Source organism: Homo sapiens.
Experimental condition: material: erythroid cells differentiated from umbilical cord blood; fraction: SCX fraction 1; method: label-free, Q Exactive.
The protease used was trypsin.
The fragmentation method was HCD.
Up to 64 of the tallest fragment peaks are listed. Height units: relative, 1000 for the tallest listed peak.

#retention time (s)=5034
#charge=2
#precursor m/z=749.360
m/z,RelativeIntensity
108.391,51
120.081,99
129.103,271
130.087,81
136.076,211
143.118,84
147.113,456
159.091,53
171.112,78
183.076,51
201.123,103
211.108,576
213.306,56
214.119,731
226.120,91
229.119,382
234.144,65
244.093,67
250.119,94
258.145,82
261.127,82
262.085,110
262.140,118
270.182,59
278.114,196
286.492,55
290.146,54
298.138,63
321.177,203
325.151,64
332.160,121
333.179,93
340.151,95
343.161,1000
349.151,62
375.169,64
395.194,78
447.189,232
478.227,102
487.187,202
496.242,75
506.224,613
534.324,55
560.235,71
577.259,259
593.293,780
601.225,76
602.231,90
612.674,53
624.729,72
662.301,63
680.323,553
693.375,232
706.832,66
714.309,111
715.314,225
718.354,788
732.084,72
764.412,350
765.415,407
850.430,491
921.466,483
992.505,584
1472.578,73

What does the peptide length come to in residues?
The peptide is 14 residues long.

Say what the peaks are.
[(129.10, "y1-H2O+"), (130.09, "y1-NH3+"), (136.08, "Y immonium"), (143.12, "internal GL-CO"), (147.11, "y1+"), (171.11, "internal GL"), (201.12, "a2+"), (211.11, "b2-H2O+"), (214.12, "internal VN"), (229.12, "b2+"), (250.12, "internal NY-CO"), (258.15, "internal GLS"), (262.14, "y2+"), (278.11, "internal NY"), (325.15, "b3-H2O+"), (332.16, "internal PYA"), (333.18, "y3+"), (343.16, "b3+"), (349.15, "internal NYA"), (447.19, "internal PYAD"), (478.23, "y4-H2O+"), (496.24, "y4+"), (506.22, "b4+"), (560.24, "b5-NH3+"), (577.26, "b5+"), (593.29, "y5+"), (680.32, "y6+"), (850.43, "y8+"), (921.47, "y9+"), (992.51, "y10+")]

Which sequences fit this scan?
1) [Acetyl]-SVNYAAGLSPYADK | 99%

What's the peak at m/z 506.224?
For m/z 506.224, the assignment is b4+: the first 4 residues (SVNY), charge 1+.

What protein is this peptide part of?
NAD-dependent protein deacylase sirtuin-6 (SIRT6, Q8N6T7), residues 2 to 15.